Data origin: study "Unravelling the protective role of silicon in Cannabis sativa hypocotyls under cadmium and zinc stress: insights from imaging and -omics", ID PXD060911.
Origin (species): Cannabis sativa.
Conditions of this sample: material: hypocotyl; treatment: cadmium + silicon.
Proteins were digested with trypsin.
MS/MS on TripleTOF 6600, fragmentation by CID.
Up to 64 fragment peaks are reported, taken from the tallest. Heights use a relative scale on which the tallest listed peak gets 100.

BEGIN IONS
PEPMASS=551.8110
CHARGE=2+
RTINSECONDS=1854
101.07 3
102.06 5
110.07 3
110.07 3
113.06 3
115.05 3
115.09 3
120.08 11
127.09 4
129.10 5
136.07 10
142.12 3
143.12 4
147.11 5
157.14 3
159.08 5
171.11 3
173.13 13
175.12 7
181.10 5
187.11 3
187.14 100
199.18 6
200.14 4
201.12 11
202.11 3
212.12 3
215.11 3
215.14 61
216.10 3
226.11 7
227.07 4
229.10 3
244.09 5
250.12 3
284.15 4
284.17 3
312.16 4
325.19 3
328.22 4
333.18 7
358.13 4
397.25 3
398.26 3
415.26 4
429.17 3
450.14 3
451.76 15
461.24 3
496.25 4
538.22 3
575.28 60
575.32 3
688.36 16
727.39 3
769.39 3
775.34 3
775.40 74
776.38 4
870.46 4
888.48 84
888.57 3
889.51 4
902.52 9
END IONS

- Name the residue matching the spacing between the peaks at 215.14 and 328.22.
  The match is leucine or isoleucine (L/I): gap 113.08, residue mass 113.08.

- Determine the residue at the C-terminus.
  Lysine, i.e. K.

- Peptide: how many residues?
  Number of residues: 12.

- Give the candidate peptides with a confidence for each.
  TLLSIGGGAADK (high, 99%)

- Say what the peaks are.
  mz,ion
129.10,y_1-H2O+
147.11,y_1+
171.11,int(IG)
173.13,int(LS-CO)
187.14,a_2+
201.12,int(LS)
215.14,b_2+
328.22,b_3+
333.18,y_3+
397.25,b_4-H2O+
415.26,b_4+
461.24,y_5+
575.28,y_7+
688.36,y_8+
775.40,y_9+
870.46,y_10-H2O+
888.48,y_10+

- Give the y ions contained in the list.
  y1, y3, y5, y7, y8, y9 and y10.

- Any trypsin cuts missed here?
  Missed cleavages: none.